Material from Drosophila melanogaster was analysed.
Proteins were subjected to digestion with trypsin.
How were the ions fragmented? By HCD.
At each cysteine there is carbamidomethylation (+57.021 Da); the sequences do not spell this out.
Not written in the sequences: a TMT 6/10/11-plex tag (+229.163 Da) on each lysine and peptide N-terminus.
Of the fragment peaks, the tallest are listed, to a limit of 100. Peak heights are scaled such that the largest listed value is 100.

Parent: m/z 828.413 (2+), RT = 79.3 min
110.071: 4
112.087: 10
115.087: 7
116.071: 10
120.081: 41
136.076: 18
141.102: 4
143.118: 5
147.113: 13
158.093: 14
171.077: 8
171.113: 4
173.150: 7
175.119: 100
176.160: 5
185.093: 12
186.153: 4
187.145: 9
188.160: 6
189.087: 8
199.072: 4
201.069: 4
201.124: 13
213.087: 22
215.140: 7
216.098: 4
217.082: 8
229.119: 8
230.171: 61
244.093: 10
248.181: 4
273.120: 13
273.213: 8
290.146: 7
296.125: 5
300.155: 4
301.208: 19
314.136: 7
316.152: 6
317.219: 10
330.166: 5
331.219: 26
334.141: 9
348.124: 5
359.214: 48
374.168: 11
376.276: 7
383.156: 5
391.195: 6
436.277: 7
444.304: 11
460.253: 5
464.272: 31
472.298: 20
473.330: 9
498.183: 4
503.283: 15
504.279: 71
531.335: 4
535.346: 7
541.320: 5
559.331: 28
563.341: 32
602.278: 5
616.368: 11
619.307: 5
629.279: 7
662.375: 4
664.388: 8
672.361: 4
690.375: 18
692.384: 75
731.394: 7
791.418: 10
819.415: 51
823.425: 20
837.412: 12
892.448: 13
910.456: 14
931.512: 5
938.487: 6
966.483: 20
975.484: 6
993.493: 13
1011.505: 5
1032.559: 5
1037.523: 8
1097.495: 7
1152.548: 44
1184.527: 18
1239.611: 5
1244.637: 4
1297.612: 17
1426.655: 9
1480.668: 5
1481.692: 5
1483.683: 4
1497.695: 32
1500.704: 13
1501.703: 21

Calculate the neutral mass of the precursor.
1654.811 Da, obtained as 2 × (m/z − 1.00728).

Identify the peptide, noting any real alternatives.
{"ELSMEFADITDR": "99%"}

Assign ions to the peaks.
112.09 immonium R-NH3 | 120.08 immonium F | 158.09 y1-NH3 | 175.12 y1 | 187.15 int IT-CO | 189.09 int TD-CO | 199.07 int TD-H2O | 201.12 int LS | 215.14 int IT | 217.08 int TD | 229.12 int DI | 230.17 cleaved tag | 273.12 y2-NH3 | 290.15 y2 | 300.16 int ADI | 330.17 int DIT | 331.22 a1 | 334.14 int FAD | 348.12 int SME | 359.21 b1 | 374.17 y3-NH3 | 391.20 y3 | 444.30 a2 | 472.30 b2 | 504.28 y4 | 531.34 a3 | 541.32 b3-H2O | 559.33 b3 | 602.28 y5-NH3 | 619.31 y5 | 662.38 a4 | 672.36 b4-H2O | 690.38 b4 | 791.42 a5 | 819.42 b5 | 837.41 y7 | 938.49 a6 | 966.48 b6 | 1037.52 b7 | 1097.50 y9 | 1152.55 b8 | 1184.53 y10 | 1297.61 y11

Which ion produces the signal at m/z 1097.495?
Ion y9 is the peak at m/z 1097.495: the last 9 residues (MEFADITDR), charge 1+.

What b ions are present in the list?
b1, b2, b3, b4, b5, b6, b7 and b8.

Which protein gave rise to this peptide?
NADH dehydrogenase (ubiquinone) 23 kDa subunit (ND-23, Q9VF27), residues 50 to 61.